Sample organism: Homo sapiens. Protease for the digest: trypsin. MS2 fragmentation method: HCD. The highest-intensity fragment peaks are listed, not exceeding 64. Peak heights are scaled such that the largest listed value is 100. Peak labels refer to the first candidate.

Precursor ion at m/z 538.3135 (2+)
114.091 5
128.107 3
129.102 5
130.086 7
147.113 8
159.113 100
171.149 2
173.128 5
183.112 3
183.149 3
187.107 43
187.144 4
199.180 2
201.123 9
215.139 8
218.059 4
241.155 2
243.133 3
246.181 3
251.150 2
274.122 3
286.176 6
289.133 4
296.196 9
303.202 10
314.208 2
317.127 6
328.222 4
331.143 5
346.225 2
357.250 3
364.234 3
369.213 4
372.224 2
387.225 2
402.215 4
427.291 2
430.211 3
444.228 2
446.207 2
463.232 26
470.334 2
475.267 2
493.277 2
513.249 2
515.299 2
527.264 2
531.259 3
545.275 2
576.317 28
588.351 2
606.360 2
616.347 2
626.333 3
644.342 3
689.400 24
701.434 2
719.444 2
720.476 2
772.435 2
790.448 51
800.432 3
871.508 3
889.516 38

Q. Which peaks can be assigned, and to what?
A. [(147.113, "y1"), (246.181, "y2"), (303.202, "y3"), (463.232, "y4"), (576.317, "y5"), (689.400, "y6"), (790.448, "y7"), (889.516, "y8"), (187.107, "b2"), (286.176, "b3"), (387.225, "b4"), (129.102, "y1-H2O"), (130.086, "y1-NH3"), (446.207, "y4-NH3"), (772.435, "y7-H2O"), (871.508, "y8-H2O"), (369.213, "b4-H2O"), (159.113, "a2"), (173.128, "internal VT-CO"), (183.112, "internal VT-H2O"), (187.144, "internal TL-CO"), (201.123, "internal VT"), (215.139, "internal TL"), (218.059, "internal C(+57.02)G"), (274.122, "internal LC(+57.02)"), (296.196, "internal VTL-H2O"), (314.208, "internal VTL"), (317.127, "internal C(+57.02)GV"), (328.222, "internal TLL"), (331.143, "internal LC(+57.02)G"), (427.291, "internal VTLL"), (430.211, "internal LC(+57.02)GV"), (444.228, "internal LLC(+57.02)G")]

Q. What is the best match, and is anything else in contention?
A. SVVTLLC(+57.02)GVK, 0.99

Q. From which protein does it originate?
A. B-cell scaffold protein with ankyrin repeats (BANK1, Q8NDB2), residues 110 to 119.

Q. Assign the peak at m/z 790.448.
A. m/z 790.448 corresponds to y7, i.e. the last 7 residues (TLLCGVK), charge 1+.